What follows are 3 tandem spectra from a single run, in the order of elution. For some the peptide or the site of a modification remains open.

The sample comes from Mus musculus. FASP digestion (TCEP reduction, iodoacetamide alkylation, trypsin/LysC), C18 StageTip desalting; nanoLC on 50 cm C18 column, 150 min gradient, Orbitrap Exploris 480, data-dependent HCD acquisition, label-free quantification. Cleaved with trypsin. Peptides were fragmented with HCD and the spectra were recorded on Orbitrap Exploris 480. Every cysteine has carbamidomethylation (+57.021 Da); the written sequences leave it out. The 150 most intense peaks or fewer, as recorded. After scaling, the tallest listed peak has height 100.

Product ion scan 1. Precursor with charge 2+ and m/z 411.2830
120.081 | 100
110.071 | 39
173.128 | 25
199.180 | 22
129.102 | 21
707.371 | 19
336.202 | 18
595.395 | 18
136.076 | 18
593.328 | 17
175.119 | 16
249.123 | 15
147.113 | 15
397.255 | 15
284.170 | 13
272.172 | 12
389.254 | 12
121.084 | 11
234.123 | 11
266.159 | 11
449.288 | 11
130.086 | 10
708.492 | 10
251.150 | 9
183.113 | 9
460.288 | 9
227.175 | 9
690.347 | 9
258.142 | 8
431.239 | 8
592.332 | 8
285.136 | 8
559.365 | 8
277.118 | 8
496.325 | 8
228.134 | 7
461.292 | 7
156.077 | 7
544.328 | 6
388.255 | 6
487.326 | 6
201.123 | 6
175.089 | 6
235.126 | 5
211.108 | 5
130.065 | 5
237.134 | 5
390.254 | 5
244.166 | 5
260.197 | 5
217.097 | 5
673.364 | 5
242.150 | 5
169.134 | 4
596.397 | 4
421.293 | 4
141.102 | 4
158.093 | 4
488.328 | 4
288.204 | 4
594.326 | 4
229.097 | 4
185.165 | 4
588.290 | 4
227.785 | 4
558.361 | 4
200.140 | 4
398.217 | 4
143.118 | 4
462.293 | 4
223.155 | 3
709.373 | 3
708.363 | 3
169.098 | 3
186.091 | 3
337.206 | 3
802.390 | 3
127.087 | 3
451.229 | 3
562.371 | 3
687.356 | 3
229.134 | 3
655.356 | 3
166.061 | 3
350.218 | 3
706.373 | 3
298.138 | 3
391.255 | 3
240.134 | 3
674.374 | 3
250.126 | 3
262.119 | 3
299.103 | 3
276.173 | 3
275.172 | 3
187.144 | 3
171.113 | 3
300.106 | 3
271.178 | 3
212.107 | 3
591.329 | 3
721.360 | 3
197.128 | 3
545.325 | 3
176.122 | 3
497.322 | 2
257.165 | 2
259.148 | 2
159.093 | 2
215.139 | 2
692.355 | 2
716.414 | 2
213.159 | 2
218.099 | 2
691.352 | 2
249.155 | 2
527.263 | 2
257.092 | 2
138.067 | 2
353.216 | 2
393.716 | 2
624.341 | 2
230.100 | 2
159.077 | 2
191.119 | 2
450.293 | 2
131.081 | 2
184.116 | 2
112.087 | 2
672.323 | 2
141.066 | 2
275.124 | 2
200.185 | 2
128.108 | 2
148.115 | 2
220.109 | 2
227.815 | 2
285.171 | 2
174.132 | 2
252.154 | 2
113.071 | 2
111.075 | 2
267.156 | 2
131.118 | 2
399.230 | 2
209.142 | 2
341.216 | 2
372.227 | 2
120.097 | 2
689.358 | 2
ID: ILVVHLK
Confidence in the match: 75%
Other contenders: n/a
What each peak is: immonium H 110.071, immonium H isotope 111.075, y1-H2O 129.102, y1-NH3 130.086, y1 147.113, y1 isotope 148.115, a2 199.180, a2 isotope 200.185, b2 227.175, y2 260.197, y3 397.255, y4 496.325, b5 562.371, y5 595.395, y5 isotope 596.397

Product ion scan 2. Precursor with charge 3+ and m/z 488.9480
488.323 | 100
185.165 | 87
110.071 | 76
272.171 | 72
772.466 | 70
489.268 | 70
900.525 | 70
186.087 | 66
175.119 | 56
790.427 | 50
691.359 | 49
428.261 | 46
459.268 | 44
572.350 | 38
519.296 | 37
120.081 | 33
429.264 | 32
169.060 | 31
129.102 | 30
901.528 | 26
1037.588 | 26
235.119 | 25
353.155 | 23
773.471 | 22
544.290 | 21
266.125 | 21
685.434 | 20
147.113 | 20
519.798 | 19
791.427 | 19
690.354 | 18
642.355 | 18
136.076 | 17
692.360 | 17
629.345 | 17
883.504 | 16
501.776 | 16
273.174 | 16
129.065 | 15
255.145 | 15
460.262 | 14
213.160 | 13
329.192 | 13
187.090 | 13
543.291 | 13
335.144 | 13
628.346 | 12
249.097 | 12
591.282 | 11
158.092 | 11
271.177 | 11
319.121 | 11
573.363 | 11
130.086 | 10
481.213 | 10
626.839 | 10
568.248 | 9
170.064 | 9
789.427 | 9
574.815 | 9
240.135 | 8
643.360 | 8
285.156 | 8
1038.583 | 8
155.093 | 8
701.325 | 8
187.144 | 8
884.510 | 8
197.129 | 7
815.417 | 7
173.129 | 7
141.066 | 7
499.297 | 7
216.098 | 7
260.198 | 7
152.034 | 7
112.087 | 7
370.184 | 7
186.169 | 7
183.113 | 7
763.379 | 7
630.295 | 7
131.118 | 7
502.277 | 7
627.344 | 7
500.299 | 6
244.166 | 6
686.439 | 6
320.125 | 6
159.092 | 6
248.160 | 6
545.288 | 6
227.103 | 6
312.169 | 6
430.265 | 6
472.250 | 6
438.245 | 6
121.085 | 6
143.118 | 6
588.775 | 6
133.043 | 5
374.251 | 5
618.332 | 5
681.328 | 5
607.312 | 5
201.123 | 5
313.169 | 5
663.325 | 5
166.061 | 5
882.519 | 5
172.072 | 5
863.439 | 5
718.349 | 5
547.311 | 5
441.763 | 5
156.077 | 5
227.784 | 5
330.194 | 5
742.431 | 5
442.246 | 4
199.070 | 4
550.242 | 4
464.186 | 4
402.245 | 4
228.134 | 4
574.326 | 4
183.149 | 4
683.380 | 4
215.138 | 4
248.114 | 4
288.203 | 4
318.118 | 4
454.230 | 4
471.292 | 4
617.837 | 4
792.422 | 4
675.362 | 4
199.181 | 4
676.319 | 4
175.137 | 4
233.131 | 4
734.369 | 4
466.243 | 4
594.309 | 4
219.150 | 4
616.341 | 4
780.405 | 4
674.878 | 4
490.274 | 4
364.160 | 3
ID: not identified
Part of the spectrum fits: GQVFDVGPR [z=2] - y1 175.119, b2 186.087, y2 272.171, b3 285.156, y3 329.192, y4 428.261, y5 543.291, y6 690.354, y7 789.427

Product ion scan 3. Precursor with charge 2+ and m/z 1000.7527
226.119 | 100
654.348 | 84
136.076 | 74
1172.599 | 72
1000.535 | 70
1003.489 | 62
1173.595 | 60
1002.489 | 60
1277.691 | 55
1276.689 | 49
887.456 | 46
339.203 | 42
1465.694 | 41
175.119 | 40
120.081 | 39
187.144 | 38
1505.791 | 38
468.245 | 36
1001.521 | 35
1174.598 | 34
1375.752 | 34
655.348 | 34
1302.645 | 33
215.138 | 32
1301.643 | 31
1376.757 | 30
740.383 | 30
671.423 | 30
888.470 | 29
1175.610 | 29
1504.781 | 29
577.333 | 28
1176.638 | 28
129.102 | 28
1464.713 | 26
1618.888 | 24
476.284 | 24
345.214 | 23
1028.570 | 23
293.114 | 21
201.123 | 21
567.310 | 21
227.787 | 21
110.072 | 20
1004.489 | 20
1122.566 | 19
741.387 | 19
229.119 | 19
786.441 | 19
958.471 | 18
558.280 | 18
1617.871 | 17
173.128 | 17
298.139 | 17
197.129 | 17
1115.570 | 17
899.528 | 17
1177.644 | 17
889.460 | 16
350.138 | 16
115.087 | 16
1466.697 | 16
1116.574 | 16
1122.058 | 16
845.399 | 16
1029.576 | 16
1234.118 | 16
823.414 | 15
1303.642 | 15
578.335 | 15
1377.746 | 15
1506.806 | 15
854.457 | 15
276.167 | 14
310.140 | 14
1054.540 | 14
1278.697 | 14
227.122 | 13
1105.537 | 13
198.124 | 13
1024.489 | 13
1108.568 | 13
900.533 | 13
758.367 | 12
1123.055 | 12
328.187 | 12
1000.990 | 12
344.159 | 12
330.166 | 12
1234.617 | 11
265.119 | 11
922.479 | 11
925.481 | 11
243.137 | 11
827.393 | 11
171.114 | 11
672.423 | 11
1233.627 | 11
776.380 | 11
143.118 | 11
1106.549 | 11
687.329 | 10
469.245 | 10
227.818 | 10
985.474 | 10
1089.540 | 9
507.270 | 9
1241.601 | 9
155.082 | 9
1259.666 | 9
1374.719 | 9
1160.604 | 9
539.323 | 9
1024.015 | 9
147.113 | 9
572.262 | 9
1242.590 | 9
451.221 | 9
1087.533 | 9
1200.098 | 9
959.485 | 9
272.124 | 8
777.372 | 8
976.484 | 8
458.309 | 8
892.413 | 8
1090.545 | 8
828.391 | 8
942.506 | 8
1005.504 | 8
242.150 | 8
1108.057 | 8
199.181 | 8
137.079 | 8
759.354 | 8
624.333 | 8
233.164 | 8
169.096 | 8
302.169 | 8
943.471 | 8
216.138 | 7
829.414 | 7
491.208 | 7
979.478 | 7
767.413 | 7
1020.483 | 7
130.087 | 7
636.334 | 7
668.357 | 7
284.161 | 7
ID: unknown
Part of the spectrum fits: GVPQIEVTFEIDVNGILR [z=2] - y1 175.119, y4 458.309, b6 624.333, y6 671.423, y7 786.441, y8 899.528, y9 1028.570, y11 1276.689, y12 1375.752